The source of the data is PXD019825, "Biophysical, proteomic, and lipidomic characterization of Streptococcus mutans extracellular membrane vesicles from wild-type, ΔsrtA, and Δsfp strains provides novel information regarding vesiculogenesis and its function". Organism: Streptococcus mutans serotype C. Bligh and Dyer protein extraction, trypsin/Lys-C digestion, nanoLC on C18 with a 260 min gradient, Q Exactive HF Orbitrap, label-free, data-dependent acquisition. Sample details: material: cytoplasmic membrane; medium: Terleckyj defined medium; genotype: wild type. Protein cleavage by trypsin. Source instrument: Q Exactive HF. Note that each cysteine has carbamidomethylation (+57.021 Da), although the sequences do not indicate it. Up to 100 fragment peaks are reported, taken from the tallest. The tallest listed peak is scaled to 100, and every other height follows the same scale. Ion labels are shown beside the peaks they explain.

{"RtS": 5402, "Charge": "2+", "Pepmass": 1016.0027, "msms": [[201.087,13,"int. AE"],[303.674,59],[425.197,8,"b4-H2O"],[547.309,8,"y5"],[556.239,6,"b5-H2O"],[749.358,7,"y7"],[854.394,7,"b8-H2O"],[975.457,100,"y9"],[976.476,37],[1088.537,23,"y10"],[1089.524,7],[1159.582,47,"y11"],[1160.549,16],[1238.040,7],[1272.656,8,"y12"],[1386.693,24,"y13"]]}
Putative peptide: ELAEMANIALPESDSELAK
Reliability: probable, 90%
Runners-up: none in contention
PTMs: none | Chemical formula: C86H143N21O33S | Precursor mass error: +1.5 ppm | Matched intensity: 66% | Bond coverage: 7 of 18 | Measured neutral mass: 2029.991 Da